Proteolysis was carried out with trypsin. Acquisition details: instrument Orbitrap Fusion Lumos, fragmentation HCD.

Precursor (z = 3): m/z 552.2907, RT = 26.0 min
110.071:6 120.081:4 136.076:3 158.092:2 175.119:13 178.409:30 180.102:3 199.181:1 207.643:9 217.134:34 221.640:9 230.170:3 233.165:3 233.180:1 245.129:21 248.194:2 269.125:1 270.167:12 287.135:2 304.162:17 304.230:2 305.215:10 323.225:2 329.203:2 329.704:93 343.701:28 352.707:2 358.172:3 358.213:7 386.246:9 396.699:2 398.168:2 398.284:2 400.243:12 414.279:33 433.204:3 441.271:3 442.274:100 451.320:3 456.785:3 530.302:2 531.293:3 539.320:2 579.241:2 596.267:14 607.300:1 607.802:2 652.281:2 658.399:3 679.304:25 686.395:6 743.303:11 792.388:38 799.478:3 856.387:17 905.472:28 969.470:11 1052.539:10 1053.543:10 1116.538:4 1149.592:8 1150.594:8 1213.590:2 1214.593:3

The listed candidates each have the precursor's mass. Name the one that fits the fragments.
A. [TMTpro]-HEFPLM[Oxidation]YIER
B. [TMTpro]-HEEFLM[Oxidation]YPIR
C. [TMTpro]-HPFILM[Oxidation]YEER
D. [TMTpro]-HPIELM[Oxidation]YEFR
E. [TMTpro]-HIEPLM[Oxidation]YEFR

Chosen: C ([TMTpro]-HPFILM[Oxidation]YEER).

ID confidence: 99%
Annotation: 442.274 [b1+], 792.388 [y6-CH4SO+], 217.134 [internal-PF-CO], 414.279 [a1+], 905.472 [y7-CH4SO+], 343.701 [b3++], 679.304 [y5-CH4SO+], 245.129 [internal-PF], 856.387 [y6+], 304.162 [y2+], 596.267 [y4+], 175.119 [y1+], 270.167 [b2++], 400.243 [b4++], 743.303 [y5+], 969.470 [y7+], 1053.543 [y8-CH4SO+ isotope], 1052.539 [y8-CH4SO+], 305.215 [tag ion], 221.640 [b1++], 1150.594 [y9-CH4SO+ isotope], 1149.592 [y9-CH4SO+], 358.213 [internal-PFI], 686.395 [b3+], 110.071 [imm H], 1116.538 [y8+], 120.081 [imm F], 456.785 [b5++], 433.204 [y3+], 136.076 [imm Y], 799.478 [b4+], 1214.593 [y9+ isotope], 658.399 [a3+], 1213.590 [y9+], 579.241 [y4-NH3+], 530.302 [b6++], 158.092 [y1-NH3+], 539.320 [b2+], 287.135 [y2-NH3+], 607.300 [y9++]